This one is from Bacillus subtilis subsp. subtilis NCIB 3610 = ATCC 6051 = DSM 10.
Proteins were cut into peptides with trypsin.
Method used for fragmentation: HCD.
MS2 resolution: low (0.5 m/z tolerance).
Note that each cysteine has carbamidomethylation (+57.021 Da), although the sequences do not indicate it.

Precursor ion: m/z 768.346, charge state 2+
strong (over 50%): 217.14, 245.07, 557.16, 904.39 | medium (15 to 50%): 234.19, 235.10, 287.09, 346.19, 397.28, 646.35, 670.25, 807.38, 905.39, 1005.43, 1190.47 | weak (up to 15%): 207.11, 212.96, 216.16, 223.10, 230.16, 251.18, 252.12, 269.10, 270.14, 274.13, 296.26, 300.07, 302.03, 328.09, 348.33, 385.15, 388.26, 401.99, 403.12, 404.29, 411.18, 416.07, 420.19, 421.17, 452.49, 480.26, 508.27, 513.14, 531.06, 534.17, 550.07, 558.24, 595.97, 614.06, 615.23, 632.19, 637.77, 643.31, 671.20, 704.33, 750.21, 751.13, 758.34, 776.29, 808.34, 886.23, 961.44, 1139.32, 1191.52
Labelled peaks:
y2	234.19
y3	397.28
y4	557.16
y5	670.25
y6	807.38
y7	904.39
y8	1005.43
y10	1190.47
y10 2+	595.97
y11 2+	646.35
b2	245.07
b3	346.19
b4	403.12
b5	531.06
b6	632.19
b10	1139.32
y2-H2O	216.16
b3-H2O	328.09
b4-H2O	385.15
b5-H2O	513.14
b9-H2O	961.44
a2	217.14
y4 M+1	558.24
y5 M+1	671.20
y6 M+1	808.34
y7 M+1	905.39
y10 M+1	1191.52
Best hit: DETGQTPHLCYSK (near certain)
Mods: only the fixed ones | Formula: C64H98N18O24S | Theoretical neutral mass: 1534.6722 Da | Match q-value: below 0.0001 | From protein: Uncharacterized protein YjcN (yjcN, O31636) | Location: 79-91 | Precursor neutral mass: 1534.677 Da